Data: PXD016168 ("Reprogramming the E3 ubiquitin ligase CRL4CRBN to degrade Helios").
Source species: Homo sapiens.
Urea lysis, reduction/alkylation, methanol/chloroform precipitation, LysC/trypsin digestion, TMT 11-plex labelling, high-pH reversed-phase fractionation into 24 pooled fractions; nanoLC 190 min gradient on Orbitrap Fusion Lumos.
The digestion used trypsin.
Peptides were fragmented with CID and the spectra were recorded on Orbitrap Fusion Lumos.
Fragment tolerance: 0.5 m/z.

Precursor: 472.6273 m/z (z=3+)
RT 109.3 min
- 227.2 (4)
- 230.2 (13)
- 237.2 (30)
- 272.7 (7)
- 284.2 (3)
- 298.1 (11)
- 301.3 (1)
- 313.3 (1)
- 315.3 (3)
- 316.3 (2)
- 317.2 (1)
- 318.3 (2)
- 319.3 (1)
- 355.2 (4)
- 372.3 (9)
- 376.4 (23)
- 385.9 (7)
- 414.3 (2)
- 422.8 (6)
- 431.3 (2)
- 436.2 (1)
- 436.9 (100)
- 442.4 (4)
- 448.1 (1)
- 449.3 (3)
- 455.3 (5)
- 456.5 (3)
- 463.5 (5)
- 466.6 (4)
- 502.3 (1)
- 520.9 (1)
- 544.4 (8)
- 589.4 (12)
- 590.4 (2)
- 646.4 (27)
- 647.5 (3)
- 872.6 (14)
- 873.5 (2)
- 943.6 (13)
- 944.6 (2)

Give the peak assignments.
y1 +K(tmt) (376.4); y2^2 +P (237.2); y3^2 +A (272.7); y5^2 +PE (385.9); b2 +(tmt)-VL (442.4); b3 +F (589.4); b4 +G (646.4); b5^2 +P (372.3); b6 +E (872.6); b6^2 (436.9); b7 +A (943.6); y2-H2O (455.3); b7-H2O^2 (463.5); b3 isotope (590.4); b4 isotope (647.5); b6 isotope (873.5); b7 isotope (944.6)

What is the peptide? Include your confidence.
1. (tmt)-VLFGPEAPK(tmt) [99%]